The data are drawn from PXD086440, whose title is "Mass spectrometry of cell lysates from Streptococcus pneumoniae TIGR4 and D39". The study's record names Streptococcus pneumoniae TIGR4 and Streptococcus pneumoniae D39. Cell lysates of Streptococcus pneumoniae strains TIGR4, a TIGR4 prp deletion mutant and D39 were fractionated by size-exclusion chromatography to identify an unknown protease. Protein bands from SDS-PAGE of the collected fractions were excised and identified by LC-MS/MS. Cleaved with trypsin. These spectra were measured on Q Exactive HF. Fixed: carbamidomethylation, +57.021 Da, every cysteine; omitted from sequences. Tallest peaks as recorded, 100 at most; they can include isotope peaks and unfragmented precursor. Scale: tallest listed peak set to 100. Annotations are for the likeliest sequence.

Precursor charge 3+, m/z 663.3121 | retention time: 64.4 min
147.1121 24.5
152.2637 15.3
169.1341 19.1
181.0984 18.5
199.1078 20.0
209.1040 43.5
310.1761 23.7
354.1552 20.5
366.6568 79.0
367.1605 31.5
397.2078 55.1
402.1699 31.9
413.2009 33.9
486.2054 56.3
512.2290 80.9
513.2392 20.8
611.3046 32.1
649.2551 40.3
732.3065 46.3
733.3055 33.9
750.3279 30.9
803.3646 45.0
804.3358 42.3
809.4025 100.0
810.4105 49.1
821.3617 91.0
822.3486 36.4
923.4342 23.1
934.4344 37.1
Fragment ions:
809.4025	y7
821.3617	b7
512.2290	y4
366.6568	b6-H2O++
486.2054	b4
397.2078	y3
810.4105	y7 isotope
732.3065	b6-H2O
209.1040	b2
804.3358	b7-NH3
934.4344	b8
413.2009	internal PTVN[Deamidated]
733.3055	b6-H2O isotope
611.3046	y5
402.1699	b7-H2O++
367.1605	b6-H2O++ isotope
750.3279	b6
147.1121	y1
310.1761	y2
923.4342	y8
354.1552	b3-H2O
199.1078	y3++
Candidate: HAYNYTAIMNPTVN[Deamidated]SYK [secure]
Modifications: deamidation on N14; Chemical formula: C89H130N22O28S; Calculated monoisotopic mass: 1986.9146 Da; Mass error: -0.0 ppm; Cleavages seen: 12 of 16; Organism: Streptococcus pneumoniae